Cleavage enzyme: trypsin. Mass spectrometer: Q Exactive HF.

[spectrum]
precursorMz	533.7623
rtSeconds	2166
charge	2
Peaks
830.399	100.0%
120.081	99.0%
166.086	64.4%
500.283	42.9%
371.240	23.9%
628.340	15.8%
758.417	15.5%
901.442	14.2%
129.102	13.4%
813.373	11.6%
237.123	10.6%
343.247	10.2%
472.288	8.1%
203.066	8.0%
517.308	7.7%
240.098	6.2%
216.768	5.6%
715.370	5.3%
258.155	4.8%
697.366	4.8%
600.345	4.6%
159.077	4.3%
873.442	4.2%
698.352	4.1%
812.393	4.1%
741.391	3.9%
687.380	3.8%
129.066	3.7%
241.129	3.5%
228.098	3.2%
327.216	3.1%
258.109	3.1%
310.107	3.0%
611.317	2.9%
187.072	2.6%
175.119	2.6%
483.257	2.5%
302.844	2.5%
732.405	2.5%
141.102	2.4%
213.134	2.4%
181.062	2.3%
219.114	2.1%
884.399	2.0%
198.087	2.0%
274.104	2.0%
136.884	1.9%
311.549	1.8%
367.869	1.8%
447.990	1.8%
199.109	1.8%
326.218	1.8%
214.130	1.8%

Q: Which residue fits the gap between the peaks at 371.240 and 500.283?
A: Observed 129.043, residue mass 129.043, matched to glutamate (E).

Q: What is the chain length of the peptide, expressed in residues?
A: Length: 9 residues.

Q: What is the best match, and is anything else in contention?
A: RTIEQSDAF - 99%

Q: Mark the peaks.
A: 166.086 [y1 +F]; 237.123 [y2 +A]; 258.155 [b2 +RT]; 371.240 [b3 +I]; 500.283 [b4 +E]; 628.340 [b5 +Q]; 715.370 [b6 +S]; 830.399 [b7 +D]; 901.442 [b8 +A]; 219.114 [y2-H2O]; 241.129 [b2-NH3]; 483.257 [b4-NH3]; 611.317 [b5-NH3]; 697.366 [b6-H2O]; 698.352 [b6-NH3]; 812.393 [b7-H2O]; 813.373 [b7-NH3]; 343.247 [a3]; 472.288 [a4]; 600.345 [a5]; 687.380 [a6]; 873.442 [a8]; 159.077 [int DA-CO]; 187.072 [int DA]; 203.066 [int SD]; 240.098 [int EQ-H2O]; 258.109 [int EQ]; 274.104 [int SDA]; 120.081 [imm(F)]

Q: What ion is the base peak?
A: mz=830.399; ion=b7; description=the first 7 residues (RTIEQSD), charge 1+